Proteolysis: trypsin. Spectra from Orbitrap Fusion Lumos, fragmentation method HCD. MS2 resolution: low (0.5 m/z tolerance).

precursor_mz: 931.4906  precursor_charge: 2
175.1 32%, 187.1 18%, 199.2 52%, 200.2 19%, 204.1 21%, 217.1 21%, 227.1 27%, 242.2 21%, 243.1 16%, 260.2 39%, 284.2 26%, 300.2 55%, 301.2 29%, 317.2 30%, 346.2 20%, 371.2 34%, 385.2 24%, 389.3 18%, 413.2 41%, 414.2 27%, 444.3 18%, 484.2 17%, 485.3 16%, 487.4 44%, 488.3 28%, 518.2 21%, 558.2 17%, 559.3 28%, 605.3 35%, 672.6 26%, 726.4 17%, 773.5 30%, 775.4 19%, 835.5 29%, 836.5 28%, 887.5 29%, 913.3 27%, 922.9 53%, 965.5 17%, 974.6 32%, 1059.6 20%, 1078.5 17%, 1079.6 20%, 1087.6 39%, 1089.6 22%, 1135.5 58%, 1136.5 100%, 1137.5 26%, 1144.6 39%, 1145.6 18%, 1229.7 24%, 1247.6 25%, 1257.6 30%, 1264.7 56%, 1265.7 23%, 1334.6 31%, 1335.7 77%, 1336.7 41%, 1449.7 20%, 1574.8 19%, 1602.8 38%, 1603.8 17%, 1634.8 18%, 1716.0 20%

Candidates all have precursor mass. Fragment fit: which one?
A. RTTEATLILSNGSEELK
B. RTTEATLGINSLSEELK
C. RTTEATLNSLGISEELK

Option C. The b and y ion matches total 12 for A, 13 for B and 19 for C.

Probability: 0.90
Peak labels: 922.9 (p-H2O(2+)), 1087.6 (b10), 260.2 (y2), 1144.6 (b11), 1602.8 (b15), 605.3 (y5), 974.6 (b9), 773.5 (b7), 1257.6 (b12), 887.5 (b8), 488.3 (b4), 559.3 (b5), 1229.7 (a12), 1089.6 (y10), 518.2 (y4), 242.2 (y2-H2O), 1059.6 (a10), 1716.0 (b16), 775.4 (y7), 1574.8 (a15), 389.3 (y3), 1145.6 (b11 iso1), 444.3 (b8(2+)), 1603.8 (b15 iso1)